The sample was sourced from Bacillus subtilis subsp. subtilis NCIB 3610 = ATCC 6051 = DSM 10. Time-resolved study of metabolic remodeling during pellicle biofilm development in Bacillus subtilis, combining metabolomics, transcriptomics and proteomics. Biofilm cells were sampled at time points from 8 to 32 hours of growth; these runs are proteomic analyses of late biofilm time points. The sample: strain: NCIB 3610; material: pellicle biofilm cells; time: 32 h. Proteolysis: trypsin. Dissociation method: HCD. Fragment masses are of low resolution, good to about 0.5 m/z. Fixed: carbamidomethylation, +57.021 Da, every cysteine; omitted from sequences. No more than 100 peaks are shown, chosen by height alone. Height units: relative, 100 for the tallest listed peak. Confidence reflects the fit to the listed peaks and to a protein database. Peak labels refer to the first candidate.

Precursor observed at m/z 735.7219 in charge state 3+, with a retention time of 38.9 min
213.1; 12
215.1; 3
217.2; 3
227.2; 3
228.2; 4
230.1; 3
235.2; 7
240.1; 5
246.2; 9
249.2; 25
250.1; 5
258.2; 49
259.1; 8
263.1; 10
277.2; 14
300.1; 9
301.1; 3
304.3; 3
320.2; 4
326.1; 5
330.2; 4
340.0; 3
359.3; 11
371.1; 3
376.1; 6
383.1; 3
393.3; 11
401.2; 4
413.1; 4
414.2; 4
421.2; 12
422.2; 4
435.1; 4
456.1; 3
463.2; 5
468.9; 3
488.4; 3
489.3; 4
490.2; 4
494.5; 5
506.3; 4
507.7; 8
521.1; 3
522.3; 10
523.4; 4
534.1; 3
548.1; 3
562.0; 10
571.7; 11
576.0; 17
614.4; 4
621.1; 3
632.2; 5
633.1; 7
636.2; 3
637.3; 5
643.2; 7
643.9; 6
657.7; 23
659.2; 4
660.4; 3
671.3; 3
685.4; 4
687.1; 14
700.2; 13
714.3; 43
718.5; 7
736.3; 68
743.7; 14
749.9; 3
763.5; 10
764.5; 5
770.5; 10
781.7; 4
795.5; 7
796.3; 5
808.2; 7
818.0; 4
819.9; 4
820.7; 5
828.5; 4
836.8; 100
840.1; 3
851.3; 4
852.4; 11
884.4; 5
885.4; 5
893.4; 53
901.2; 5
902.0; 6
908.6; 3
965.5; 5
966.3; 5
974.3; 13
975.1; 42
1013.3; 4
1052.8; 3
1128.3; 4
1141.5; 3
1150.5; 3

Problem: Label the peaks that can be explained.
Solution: 246.2 = y2, 359.3 = y3, 522.3 = y4, 687.1 = y11++, 743.7 = y12++, 836.8 = y14++, 893.4 = y15++, 974.3 = y16++, 258.2 = b3, 421.2 = b4, 562.0 = b15+++, 770.5 = y6-NH3, 393.3 = a4, 422.2 = b4 isotope, 523.4 = y4 isotope

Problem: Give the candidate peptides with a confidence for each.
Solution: TGVYIGEITACRPQHYLVK
Posterior probability: 99%
Other contenders: n/a